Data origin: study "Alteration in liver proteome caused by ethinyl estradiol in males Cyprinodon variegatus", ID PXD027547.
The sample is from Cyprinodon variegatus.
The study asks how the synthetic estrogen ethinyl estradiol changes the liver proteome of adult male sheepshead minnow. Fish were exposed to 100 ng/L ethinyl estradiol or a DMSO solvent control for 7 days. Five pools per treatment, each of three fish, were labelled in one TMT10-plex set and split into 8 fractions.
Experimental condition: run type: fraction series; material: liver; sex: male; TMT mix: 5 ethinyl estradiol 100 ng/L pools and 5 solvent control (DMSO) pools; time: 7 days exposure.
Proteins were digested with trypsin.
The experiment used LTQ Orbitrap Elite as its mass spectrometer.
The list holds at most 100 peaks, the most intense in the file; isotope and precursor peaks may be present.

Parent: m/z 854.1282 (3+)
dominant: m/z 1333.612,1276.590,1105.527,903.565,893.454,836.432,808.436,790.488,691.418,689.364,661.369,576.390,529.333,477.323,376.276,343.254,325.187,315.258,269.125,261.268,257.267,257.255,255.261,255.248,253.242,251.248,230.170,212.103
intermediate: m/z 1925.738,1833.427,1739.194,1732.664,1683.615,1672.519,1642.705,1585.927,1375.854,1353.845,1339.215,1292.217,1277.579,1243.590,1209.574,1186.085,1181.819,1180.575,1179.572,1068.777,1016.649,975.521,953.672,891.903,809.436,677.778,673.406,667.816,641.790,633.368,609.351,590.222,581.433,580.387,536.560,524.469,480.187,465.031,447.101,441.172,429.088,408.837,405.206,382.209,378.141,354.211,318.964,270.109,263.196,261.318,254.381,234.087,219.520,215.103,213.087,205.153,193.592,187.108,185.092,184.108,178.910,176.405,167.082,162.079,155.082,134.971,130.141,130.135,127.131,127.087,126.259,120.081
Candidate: [TMT6plex]-IWC[Carbamidomethyl]FGPDGNGPNLLVDVTK[TMT6plex]
Match probability: 99%
Runners-up: none
PTMs: a TMT 6/10/11-plex tag on the N-terminus, carbamidomethylation on C3 and a TMT 6/10/11-plex tag on K19 | Elemental formula: C111[13C]8H184N26[15N]2O32S | Precursor mass error: +2.6 ppm | Share of listed intensity explained: 61% | Bond coverage: 15 of 18 | Order not shown by the fragments: P6-D7, G8-N9, P11-N12
Explained peaks:
ion	m/z
imm(F)	120.081
GP-CO internal	127.087
reporter ion	127.131
reporter ion	130.135
reporter ion	130.141
GP internal	155.082
PN-CO internal	184.108
PD-CO internal	185.092
VD-CO internal	187.108
PN internal	212.103
PD internal	213.087
VD internal	215.103
whole tag	230.170
NGP internal	269.125
GPD internal	270.109
a1	315.258
PNL internal	325.187
b1	343.254
y1	376.276
GPNL internal	382.209
PDGNG internal	441.172
y2	477.323
b2	529.333
y3	576.390
a3	661.369
y4-H2O	673.406
b3	689.364
y4	691.418
y5	790.488
a4	808.436
a4 iso1	809.436
b4	836.432
b5	893.454
y6	903.565
y7	1016.649
b7	1105.527
b9	1276.590
b10	1333.612